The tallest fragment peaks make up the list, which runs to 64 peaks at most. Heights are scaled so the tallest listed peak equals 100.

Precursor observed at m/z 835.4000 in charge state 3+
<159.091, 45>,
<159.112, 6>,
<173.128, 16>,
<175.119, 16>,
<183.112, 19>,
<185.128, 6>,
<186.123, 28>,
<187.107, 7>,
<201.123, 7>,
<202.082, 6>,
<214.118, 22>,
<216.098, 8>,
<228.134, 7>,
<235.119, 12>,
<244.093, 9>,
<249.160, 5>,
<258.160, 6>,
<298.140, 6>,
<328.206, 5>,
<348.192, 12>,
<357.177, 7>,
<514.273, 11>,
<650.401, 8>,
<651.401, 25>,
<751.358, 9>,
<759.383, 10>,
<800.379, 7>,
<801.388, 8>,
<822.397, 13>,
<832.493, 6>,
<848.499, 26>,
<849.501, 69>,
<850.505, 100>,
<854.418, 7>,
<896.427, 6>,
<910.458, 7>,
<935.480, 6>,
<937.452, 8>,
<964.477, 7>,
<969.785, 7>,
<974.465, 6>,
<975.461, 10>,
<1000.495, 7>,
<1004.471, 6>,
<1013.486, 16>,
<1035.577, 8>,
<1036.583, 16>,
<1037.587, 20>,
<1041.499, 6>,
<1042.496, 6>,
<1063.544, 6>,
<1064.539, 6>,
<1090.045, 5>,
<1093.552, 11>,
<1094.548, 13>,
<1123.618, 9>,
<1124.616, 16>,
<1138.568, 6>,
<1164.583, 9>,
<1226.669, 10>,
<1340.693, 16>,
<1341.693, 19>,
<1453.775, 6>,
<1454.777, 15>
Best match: LAYMPHTFFIGDHAN[Deamidated]M[Oxidation]FPHLK 35%
Peak labels: y8 at 974.465; y15²⁺ at 896.427; y17²⁺ +PH at 1013.486; b2 +LA at 185.128; b3 +Y at 348.192; b6²⁺ +MPH at 357.177; b14²⁺ at 801.388; y17-H2O²⁺ at 1004.471

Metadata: Biological source: Homo sapiens. FOXK2 immunoprecipitates digested by S-Trap with trypsin/LysC; OGT gel bands in-gel trypsin digested, C8 ZipTip cleanup. nanoAcquity UPLC C18 nanoLC on Orbitrap Fusion Lumos; HCD-product-dependent EThcD for FOXK2, HCD for OGT. The protein sample was treated with trypsin for digestion. Tandem mass spectra were obtained on Orbitrap Fusion Lumos by means of HCD fragmentation.